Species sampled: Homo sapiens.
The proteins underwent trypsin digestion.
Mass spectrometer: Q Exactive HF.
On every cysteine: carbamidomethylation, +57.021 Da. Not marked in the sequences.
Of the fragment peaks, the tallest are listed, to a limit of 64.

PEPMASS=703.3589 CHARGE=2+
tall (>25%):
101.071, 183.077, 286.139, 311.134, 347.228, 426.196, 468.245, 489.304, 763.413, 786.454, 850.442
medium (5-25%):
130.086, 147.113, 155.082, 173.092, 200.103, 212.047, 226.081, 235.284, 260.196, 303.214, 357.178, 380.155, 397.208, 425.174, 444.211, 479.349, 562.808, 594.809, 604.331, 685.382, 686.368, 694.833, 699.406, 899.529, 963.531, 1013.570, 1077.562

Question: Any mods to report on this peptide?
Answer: Yes. Modification list: oxidation on M8.

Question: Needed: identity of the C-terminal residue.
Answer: K, that is, lysine.

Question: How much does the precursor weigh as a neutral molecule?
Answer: Taking the proton mass 1.00728 off the m/z and then multiplying by 2 gives 1404.703 Da.

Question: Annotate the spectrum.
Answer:
y(1) +K	147.113
y(2) +R	303.214
y(6)	763.413
y(7) +S	850.442
y(8) +L	963.531
y(9) +N	1077.562
y(1)-NH3	130.086
y(8)-CH4SO	899.529
y(9)-CH4SO	1013.570
y(10)-NH3²⁺	594.809
b(2)-H2O	183.077
b(3)-H2O	311.134
b(4)-H2O	425.174
a(2)	173.092
imm. Q	101.071

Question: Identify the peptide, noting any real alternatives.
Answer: EAQNLSAM(+15.99)EIRK
Confidence: 0.99
Could also be: none